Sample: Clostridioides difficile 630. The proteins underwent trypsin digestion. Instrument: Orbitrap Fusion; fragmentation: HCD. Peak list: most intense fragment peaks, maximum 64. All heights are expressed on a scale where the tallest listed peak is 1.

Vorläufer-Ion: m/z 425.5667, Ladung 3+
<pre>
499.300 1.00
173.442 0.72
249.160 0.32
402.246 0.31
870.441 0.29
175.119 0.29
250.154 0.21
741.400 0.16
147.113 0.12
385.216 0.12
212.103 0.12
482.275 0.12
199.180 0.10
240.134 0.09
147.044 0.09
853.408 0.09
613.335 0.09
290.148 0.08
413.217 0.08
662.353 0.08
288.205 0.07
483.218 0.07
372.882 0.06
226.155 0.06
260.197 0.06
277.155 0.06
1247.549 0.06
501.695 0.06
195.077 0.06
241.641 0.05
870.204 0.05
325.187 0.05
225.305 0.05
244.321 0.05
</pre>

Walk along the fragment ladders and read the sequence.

The precursor sits at m/z 425.5667 with charge 3+, so the neutral mass is 1273.678 Da.

y series read C-terminus first; origin at water plus a proton (19.018):
y1 175.119: +156.101 = R
y2 288.205: +113.086 = L/I
y3 402.246: +114.041 = N
y4 499.300: +97.054 = P
y5 613.335: +114.035 = N
y6 741.400: +128.065 = Q
y7 870.441: +129.041 = E
End of the y ladder to MH+: 404.24 = a gap, left open

Series: b; read from: N-terminus; start: a proton (1.007):
b2 277.155: +276.148 = a gap that may be L/I + Y (this step gives no order)
b? 662.353: +385.198 = a gap, left open

Joining the ladders at b 277.155 and y 870.441: 128.10 = K

Together the steps give <276.148>KEQNPNLR, with each open stretch written as its mass. Any L could be I.

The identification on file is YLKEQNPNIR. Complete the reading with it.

276.148: YL, 276.147 by calculation
Calculated mass 1273.678 Da; observed 1273.678 Da.

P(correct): 0.99
Peak annotations:
y1: 175.119
int. NP: 212.103
y4-NH3++: 241.641
a2: 249.160
y4++: 250.154
b2: 277.155
y2: 288.205
int. PNI: 325.187
y3-NH3: 385.216
y3: 402.246
y4-NH3: 482.275
y4: 499.300
y5: 613.335
b5: 662.353
y6: 741.400
y7-NH3: 853.408
y7: 870.441